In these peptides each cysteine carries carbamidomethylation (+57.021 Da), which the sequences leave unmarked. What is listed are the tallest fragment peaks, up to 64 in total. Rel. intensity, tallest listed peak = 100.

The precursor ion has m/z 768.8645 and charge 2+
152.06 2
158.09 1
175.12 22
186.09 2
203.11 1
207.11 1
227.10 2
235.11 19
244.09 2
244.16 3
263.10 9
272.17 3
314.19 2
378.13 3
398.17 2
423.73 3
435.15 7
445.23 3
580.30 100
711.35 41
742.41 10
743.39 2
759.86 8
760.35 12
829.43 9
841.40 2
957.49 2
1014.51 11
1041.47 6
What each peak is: 175.12 (y1 +R) | 423.73 (y7²⁺) | 580.30 (y11²⁺) | 711.35 (y13²⁺ +FD) | 263.10 (b2 +DF) | 378.13 (b3 +D) | 435.15 (b4 +G) | 158.09 (y1-NH3) | 314.19 (y2-NH3) | 445.23 (y3-NH3) | 742.41 (y6-NH3) | 829.43 (y7-NH3) | 957.49 (y8-NH3) | 1014.51 (y9-NH3) | 235.11 (a2) | 759.86 (precursor-H2O²⁺) | 760.35 (precursor-NH3²⁺) | 186.09 (internal GQ) | 244.09 (internal DGA)
Assignment: DFDGAGQSPTVMRR (prob. 90%)
PTMs: none; Elemental formula: C63H101N21O22S; Monoisotopic mass: 1535.7151 Da; Precursor error: -0.4 ppm; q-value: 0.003; Protein: YibQ protein (SPO2148, Q5LRI0); Protein's organism: Ruegeria pomeroyi; Order not fixed by the main ion series: A5-Q7, S8-R13

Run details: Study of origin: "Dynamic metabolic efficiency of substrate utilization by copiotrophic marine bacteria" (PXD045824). Organisms in this study: Alteromonas macleodii and Ruegeria pomeroyi DSS-3. Sample details: strain: DSS-3; material: cells; medium: acetate. The proteins underwent trypsin digestion. The instrument in this experiment was Orbitrap Fusion.